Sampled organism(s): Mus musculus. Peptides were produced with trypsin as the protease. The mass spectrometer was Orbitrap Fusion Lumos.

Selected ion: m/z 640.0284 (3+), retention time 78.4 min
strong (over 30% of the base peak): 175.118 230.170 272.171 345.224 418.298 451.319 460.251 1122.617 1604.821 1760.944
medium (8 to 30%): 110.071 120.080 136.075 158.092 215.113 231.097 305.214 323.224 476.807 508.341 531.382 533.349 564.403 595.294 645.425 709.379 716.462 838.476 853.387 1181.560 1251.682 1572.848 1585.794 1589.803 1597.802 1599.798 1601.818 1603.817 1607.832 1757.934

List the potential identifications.
(+304.21)-K(+304.21)NTIMFDDIGR [99%]

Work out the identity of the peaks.
120.080 Imm-F; 158.092 y1-NH3+; 175.118 y1+; 215.113 y2-NH3+; 305.214 cleaved tag; 345.224 y3+; 460.251 y4+; 476.807 b3++; 533.349 b4++; 853.387 y7+; 1181.560 y10+

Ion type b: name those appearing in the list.
b3 and b4.

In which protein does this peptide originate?
Ubiquitin-like domain-containing CTD phosphatase 1 (Ublcp1, Q8BGR9), residues 246 to 256.

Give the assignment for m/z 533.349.
The ion b4++ gives the peak at m/z 533.349; it corresponds to the first 4 residues (KNTI), charge 2+.